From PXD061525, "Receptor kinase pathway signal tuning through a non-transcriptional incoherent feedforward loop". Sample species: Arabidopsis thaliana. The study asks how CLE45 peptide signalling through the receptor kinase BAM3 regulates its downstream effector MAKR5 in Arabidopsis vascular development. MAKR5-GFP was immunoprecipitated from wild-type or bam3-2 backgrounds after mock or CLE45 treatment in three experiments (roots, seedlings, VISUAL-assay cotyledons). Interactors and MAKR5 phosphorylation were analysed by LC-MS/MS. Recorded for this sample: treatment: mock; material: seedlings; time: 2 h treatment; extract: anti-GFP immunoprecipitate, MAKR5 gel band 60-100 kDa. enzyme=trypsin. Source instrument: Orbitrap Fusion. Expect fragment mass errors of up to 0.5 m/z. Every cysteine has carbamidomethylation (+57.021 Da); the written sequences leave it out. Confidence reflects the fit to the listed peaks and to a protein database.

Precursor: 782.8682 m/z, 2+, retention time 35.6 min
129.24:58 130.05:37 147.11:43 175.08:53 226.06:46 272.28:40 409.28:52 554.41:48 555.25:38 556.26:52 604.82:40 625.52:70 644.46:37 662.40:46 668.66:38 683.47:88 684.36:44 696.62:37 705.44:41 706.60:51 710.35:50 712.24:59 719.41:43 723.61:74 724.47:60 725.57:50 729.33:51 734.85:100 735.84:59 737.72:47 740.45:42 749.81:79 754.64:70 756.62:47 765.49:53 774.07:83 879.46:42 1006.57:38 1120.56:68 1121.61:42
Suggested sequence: DSNKNSYSIFFDK [99%]
Molecular formula: C70H101N17O24 | Precursor error: +0.8 ppm | Intensity explained: 25% | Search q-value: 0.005 | Protein: Acetyl-coenzyme A carboxylase carboxyl transferase subunit beta, chloroplastic (accD, P56765) | Residues: 88-100 | Protein's organism: Arabidopsis thaliana | Precursor neutral mass: 1563.722 Da
Fragment matches: 147.11 -> y1, 409.28 -> y3, 556.26 -> y4, 756.62 -> y6, 1006.57 -> y8, 1120.56 -> y9, 129.24 -> y1-18, 175.08 -> a2, 774.07 -> precursor-18(2+), 1121.61 -> y9 M+1